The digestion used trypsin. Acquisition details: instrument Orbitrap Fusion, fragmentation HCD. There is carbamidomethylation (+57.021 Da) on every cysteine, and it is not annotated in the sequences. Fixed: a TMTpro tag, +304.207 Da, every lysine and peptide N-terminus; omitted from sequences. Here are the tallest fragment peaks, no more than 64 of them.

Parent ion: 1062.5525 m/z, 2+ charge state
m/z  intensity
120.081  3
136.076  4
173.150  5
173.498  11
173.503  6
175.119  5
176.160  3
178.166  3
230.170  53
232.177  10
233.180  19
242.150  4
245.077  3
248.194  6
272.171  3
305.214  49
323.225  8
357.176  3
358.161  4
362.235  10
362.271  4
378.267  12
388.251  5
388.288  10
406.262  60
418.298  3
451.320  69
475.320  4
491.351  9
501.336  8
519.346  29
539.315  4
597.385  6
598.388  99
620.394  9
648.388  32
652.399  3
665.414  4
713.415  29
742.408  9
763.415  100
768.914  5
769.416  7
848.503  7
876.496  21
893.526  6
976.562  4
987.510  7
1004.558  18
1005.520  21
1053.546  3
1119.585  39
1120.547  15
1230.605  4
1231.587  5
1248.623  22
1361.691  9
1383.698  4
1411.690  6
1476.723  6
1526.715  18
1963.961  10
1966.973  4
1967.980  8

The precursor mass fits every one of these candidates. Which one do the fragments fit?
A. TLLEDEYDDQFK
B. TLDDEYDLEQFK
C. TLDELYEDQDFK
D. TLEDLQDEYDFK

Result: D, TLEDLQDEYDFK.

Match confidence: near certain, 99%
Peak identities:
| m/z | ion |
|---|---|
| 451.320 | y1 |
| 598.388 | y2 |
| 713.415 | y3 |
| 1005.520 | y5 |
| 1120.547 | y6 |
| 1361.691 | y8 |
| 1476.723 | y9 |
| 406.262 | b1 |
| 519.346 | b2 |
| 648.388 | b3 |
| 763.415 | b4 |
| 876.496 | b5 |
| 1004.558 | b6 |
| 1119.585 | b7 |
| 1248.623 | b8 |
| 1411.690 | b9 |
| 1526.715 | b10 |
| 987.510 | y5-H2O |
| 501.336 | b2-H2O |
| 1230.605 | b8-H2O |
| 378.267 | a1 |
| 491.351 | a2 |
| 620.394 | a3 |
| 848.503 | a5 |
| 976.562 | a6 |
| 1383.698 | a9 |
| 1053.546 | parent-H2O²⁺ |
| 242.150 | LQ internal |
| 245.077 | ED internal |
| 357.176 | DLQ internal |
| 358.161 | LED internal |
| 120.081 | Imm-F |
| 136.076 | Imm-Y |
| 305.214 | cleaved tag |